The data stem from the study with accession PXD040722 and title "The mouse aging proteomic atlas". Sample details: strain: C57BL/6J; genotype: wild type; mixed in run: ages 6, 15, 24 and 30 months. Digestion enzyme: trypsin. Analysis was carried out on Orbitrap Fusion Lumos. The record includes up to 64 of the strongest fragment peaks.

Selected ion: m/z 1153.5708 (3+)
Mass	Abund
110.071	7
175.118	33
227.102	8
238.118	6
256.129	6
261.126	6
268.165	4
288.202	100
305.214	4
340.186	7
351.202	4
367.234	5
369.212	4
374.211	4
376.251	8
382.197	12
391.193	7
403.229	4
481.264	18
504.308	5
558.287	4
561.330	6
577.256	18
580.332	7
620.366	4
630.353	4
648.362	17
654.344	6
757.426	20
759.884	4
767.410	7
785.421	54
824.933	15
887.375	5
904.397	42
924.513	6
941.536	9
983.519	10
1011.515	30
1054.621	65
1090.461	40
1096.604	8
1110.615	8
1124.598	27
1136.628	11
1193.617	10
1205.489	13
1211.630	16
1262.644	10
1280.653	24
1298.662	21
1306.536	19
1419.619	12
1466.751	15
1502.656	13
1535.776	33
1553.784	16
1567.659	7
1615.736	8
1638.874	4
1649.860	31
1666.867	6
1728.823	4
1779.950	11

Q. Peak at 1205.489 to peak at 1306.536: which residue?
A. Gap of 101.047 observed, consistent with residue mass 101.048 for threonine (T).

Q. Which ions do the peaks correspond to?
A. 175.118 y1 +R, 391.193 y3 +TD, 577.256 y5 +GE, 904.397 y8 +PTE, 1090.461 y10 +GE, 1205.489 y11 +D, 1306.536 y12 +T, 1419.619 y13 +L, 376.251 b1 +(+304.21)-A, 504.308 b2 +Q, 561.330 b3 +G, 648.362 b4 +S, 785.421 b5 +H, 1011.515 b7 +PE, 1124.598 b8 +L, 1211.630 b9 +S, 1298.662 b10 +S, 1466.751 b12 +PA, 1553.784 b13 +S, 1666.867 b14 +I, 1779.950 b15 +L, 887.375 y8-NH3, 1502.656 y14-CH4SO, 1615.736 y15-CH4SO, 1728.823 y16-CH4SO, 630.353 b4-H2O, 767.410 b5-H2O, 1193.617 b9-H2O, 1280.653 b10-H2O, 1535.776 b13-H2O, 824.933 b14-H2O++, 620.366 a4, 757.426 a5, 983.519 a7, 1096.604 a8, 1638.874 a14, 227.102 PE internal, 238.118 SPA-H2O internal, 256.129 SPA internal, 261.126 IM(+15.99) internal, 340.186 PEL internal, 369.212 PASI internal, 374.211 LIM(+15.99) internal, 110.071 Imm-H, 305.214 tag ion

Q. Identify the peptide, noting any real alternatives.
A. (+304.21)-AQGSHPELSSPASILIM(+15.99)LTDGEPTEGETDR, 99%

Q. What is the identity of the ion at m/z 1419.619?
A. It is y13 at m/z 1419.619: the last 13 residues (LTDGEPTEGETDR), charge 1+.